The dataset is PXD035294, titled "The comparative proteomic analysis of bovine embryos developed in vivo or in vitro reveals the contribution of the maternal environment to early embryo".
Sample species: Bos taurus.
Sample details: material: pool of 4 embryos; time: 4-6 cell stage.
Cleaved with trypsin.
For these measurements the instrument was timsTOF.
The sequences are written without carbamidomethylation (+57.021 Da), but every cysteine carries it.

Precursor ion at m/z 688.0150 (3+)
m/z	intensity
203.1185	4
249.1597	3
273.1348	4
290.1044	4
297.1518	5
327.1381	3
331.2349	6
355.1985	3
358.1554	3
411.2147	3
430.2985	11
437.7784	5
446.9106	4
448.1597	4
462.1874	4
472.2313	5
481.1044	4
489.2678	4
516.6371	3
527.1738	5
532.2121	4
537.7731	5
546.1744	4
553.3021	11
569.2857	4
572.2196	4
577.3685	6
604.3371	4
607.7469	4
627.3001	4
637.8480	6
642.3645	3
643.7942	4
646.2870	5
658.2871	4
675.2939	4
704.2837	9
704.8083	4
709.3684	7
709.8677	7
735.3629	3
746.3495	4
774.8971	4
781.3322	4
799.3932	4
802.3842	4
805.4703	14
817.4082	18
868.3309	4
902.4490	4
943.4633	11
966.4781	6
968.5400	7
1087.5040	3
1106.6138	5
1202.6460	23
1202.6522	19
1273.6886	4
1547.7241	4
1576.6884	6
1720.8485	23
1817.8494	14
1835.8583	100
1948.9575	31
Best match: ILDSSEGSAPHYEVFVALK
Certainty: 99%
Chemical formula: C94H144N22O30
Mass error: -9.1 ppm
Explained intensity: 56%
Bonds covered: 13 of 18
Measured neutral mass: 2061.023 Da
Order not fixed by the main ion series: S5-E6, G7-S8, E13-V14, A17-K19
Peak identities: 1835.86 is y(17); 1948.96 is y(18); 1720.85 is y(16); 1202.65 is y(10); 817.41 is y(15)^2; 1817.85 is y(17)-H2O; 805.47 is y(7); 430.30 is y(4); 553.30 is y(9)^2; 709.87 is y(13)^2 M+1; 709.37 is y(13)^2; 968.54 is y(8); 331.23 is y(3); 577.37 is y(5); 966.48 is y(18)-NH3^2; 1273.69 is y(11); 627.30 is b(6)-H2O